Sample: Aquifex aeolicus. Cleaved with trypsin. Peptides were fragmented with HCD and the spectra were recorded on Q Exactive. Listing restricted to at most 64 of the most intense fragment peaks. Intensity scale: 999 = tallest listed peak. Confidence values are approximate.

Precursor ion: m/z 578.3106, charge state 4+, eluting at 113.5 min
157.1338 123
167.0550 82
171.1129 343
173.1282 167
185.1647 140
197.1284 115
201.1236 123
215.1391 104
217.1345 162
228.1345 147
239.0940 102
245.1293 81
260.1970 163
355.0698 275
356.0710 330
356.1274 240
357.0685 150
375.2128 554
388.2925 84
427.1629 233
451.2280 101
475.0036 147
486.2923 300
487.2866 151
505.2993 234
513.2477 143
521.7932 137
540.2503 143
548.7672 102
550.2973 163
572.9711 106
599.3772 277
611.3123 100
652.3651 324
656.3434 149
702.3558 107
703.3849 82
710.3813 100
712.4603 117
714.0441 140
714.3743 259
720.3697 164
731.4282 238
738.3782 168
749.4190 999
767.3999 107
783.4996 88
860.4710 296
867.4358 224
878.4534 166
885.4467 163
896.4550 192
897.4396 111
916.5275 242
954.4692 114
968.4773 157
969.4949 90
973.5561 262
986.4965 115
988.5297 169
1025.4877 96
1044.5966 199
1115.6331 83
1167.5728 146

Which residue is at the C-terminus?
Lysine [K].

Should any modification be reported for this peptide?
No, none.

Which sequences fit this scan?
GLGAGAKPEVGEEAALEDIDKIK (very high)

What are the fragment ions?
171.1129 b2 | 228.1345 b3 | 260.1970 y2 | 388.2925 y3 | 486.2923 y4-NH3 | 487.2866 y8^2+ | 599.3772 y5-NH3 | 714.0441 y21^3+ | 714.3743 y21^3+ 13C | 731.4282 y6 | 860.4710 y7 | 878.4534 y16^2+ | 973.5561 y8 | 1044.5966 y9 | 1115.6331 y10
Further peaks fit a co-eluting peptide: AIEHVTSFTPFGSITK (3+, m/z 578.97): 451.2280 b4 | 505.2993 y5 | 550.2973 b5 | 652.3651 y6 | 738.3782 b7 | 749.4190 y7 | 885.4467 b8 | 986.4965 b9